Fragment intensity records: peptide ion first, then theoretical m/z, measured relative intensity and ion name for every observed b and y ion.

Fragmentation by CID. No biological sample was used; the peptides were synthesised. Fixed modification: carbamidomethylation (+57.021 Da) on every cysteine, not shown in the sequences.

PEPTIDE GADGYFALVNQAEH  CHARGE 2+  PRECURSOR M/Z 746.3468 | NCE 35
285.119 20 y2
301.114 20 b4
356.156 80 y3
405.709 10 y7++
464.178 110 b5
484.215 110 y4
514.762 50 y9++
598.258 999 y5
611.246 230 b6
682.283 290 b7
697.326 799 y6
717.836 80 y13++
795.367 290 b8
810.410 400 y7
881.448 490 y8
894.436 529 b9
1008.479 70 b10
1028.516 519 y9
1136.537 110 b11
1191.579 40 y10
1207.574 50 b12
1336.617 40 b13

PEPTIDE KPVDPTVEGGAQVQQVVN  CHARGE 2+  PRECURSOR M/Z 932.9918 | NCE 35
325.223 50 b3
440.250 200 b4
459.256 30 y4
537.303 20 b5
587.315 60 y5
638.351 50 b6
639.838 30 b13++
686.383 30 y6
703.867 140 b14++
737.419 370 b7
767.897 360 b15++
814.442 40 y7
817.431 999 b16++
866.462 899 b8
885.479 30 y8
923.483 110 b9
980.505 50 b10
999.522 80 y10
1051.542 180 b11
1128.564 130 y11
1179.600 170 b12
1227.633 20 y12
1278.669 410 b13
1406.727 220 b14
1425.733 180 y14
1534.786 60 b15
1540.760 40 y15
1633.854 10 b16

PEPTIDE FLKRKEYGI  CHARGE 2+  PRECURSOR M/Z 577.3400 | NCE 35
189.123 21 y2
261.160 64 b2
337.229 64 b5++
352.187 106 y3
389.255 42 b3
401.750 64 b6++
447.264 446 y7++
481.229 42 y4
483.282 999 b7++
503.806 340 y8++
511.793 638 b8++
545.356 276 b4
609.324 106 y5
673.451 213 b5
765.425 170 y6
802.493 383 b6
893.520 255 y7
965.557 42 b7
1006.604 42 y8

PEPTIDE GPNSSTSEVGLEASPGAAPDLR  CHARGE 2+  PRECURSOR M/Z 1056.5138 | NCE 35
500.283 210 y4
571.320 170 y5
642.357 30 y6
699.378 40 y7
760.311 40 b8
796.431 999 y8
859.379 100 b9
883.463 470 y9
916.401 20 b10
954.500 370 y10
1029.485 110 b11
1083.543 350 y11
1158.527 120 b12
1196.627 110 y12
1229.564 170 b13
1253.648 749 y13
1316.596 350 b14
1352.717 270 y14
1470.671 10 b16
1481.759 70 y15
1541.708 140 b17
1568.792 90 y16
1612.745 230 b18
1669.839 50 y17
1756.871 20 y18
1824.825 120 b20
1843.903 10 y19
1937.909 40 b21

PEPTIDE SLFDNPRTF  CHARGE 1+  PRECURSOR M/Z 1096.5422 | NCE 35
423.235 30 y3
520.288 200 y4
577.262 10 b5
634.331 999 y5
749.358 30 y6
830.416 150 b7
896.426 20 y7
931.463 80 b8

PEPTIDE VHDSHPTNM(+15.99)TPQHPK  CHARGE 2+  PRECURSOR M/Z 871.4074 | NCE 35
352.162 100 b3
381.224 60 y3
439.194 100 b4
568.743 80 b10++
576.253 519 b5
583.785 120 y10++
606.336 320 y5
652.314 40 y11++
673.305 80 b6
681.299 140 b12++
695.830 160 y12++
707.383 60 y6
749.828 480 b13++
753.344 400 y13++
774.353 80 b7
798.355 120 b14++
821.873 220 y14++
854.419 599 y7
888.396 80 b8
968.462 60 y8
1035.431 40 b9
1069.510 100 y9
1136.479 200 b10
1166.562 999 y10
1303.621 160 y11
1361.590 60 b12
1498.649 180 b13

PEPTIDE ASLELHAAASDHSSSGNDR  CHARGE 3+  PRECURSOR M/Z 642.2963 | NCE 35
272.160 71 b3
290.146 20 y2
361.695 20 b7++
397.214 40 b8++
401.203 101 b4
404.189 30 y3
430.186 212 y8++
432.732 20 b9++
461.210 111 y4
487.700 50 y9++
514.287 111 b5
531.216 131 y10++
533.762 30 b11++
548.242 121 y5
566.734 232 y11++
602.291 394 b12++
635.274 303 y6
651.346 111 b6
689.323 61 b14++
706.301 999 y14++
722.383 545 b7
762.843 676 y15++
793.420 91 b8
818.372 232 b17++
827.364 242 y16++
859.365 121 y8
864.457 141 b9
875.885 343 b18++
883.906 202 y17++
927.422 20 y18++
951.489 20 b10
974.392 20 y9
1061.424 20 y10
1066.516 161 b11
1132.461 20 y11
1203.499 40 y12
1274.536 20 y13